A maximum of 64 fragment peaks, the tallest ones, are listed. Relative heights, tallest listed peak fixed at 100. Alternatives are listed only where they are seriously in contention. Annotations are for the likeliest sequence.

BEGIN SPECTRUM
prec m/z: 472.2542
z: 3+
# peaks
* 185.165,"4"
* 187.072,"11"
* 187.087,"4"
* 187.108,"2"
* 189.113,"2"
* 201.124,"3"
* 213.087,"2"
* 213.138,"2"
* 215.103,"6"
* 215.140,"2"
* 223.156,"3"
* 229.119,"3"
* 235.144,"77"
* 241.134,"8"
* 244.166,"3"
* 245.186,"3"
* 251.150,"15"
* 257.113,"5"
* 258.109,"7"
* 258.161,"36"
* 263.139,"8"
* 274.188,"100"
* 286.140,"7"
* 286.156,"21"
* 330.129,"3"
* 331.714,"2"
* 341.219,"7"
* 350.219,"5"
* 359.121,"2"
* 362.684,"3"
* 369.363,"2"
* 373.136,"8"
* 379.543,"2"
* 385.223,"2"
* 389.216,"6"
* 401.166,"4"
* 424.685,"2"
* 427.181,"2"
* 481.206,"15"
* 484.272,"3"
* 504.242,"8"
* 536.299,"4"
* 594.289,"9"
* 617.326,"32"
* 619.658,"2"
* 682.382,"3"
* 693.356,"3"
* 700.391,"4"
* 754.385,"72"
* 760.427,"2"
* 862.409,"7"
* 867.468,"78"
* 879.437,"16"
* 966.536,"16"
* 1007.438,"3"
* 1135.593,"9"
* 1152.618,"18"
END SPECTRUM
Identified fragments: 274.19 y2, 389.22 y3, 504.24 y4, 617.33 y5, 754.39 y6, 867.47 y7, 966.54 y8, 1152.62 y9, 263.14 b2, 1135.59 y9-17, 235.14 a2, 187.11 int(DV-28), 201.12 int(LD-28), 215.10 int(DV), 223.16 int(LH-28), 229.12 int(LD), 251.15 int(LH), 258.16 int(VW-28), 286.16 int(VW), 330.13 int(DDV), 350.22 int(VLH), 385.22 int(VWV), 481.21 int(HLDD), 536.30 int(WVLH)
Proposed peptide: YVWVLHLDDVR
Match probability: 0.99
PTMs: none | Mass error: +0.2 ppm | Matched intensity: 79% | Backbone bonds with an ion: 8 of 10 | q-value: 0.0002 | Protein's organism: Saccharomyces cerevisiae | Stretches of unproven order: Y1-V2, V10-R11

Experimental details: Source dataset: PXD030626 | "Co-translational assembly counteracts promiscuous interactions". Origin (species): Saccharomyces cerevisiae. Conditions of this sample: material: affinity pull-down eluate. Proteins were proteolysed with trypsin. Instrument of acquisition: Orbitrap Fusion Lumos. Charge deconvolution was applied to those fragments whose charge was readable.